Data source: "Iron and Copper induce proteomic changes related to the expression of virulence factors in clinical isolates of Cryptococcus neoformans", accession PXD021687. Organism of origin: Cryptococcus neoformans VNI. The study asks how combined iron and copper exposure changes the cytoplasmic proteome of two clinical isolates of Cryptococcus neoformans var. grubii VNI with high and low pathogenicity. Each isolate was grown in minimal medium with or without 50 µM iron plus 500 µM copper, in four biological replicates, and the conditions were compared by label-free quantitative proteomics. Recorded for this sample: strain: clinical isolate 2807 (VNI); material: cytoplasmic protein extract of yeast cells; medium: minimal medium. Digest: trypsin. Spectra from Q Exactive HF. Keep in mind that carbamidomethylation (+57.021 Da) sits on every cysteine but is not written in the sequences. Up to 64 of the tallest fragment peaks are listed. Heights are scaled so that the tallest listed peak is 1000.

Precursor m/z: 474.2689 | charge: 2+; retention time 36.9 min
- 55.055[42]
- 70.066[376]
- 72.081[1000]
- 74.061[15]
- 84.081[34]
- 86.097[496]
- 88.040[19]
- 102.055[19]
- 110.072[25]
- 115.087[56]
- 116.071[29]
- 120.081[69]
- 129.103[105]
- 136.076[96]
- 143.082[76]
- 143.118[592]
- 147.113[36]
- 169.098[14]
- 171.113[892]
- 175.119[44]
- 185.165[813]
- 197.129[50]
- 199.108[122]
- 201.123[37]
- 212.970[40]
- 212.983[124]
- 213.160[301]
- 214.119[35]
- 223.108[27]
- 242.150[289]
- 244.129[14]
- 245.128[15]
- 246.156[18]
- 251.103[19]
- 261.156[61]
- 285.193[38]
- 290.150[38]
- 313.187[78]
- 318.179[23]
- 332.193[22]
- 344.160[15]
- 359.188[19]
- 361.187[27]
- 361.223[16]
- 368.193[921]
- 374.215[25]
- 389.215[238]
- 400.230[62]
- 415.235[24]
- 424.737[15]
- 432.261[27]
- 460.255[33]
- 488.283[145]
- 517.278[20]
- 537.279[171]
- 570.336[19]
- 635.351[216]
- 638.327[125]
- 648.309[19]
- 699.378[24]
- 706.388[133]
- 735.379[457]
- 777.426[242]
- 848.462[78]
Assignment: VAAAFVGANK (0.99)
Modifications: none
Calculated monoisotopic mass: 946.5236 Da
Precursor mass error: -0.4 ppm
Intensity explained: 50%
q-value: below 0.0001
Protein match: Glycerol-3-phosphate dehydrogenase [NAD(+)] (CNAG_00121, J9VD92)
Location: 275-284
Neutral mass: 946.523 Da
What each peak is: y1+ (147.11), y2+ (261.16), y3+ (332.19), y4+ (389.22), y5+ (488.28), y6+ (635.35), y6++ (318.18), y7+ (706.39), y8+ (777.43), y9+ (848.46), y9++ (424.74), b2+ (171.11), b3+ (242.15), b4+ (313.19), b5+ (460.26), y1-H2O+ (129.10), y2-NH3+ (244.13), a2+ (143.12), a4+ (285.19), a5+ (432.26), int(AA-CO) (115.09), int(AA) (143.08), int(AAA) (214.12), int(AAF) (290.15), int(AAAF) (361.19), immonium V (72.08), immonium K-NH3 (84.08), immonium F (120.08)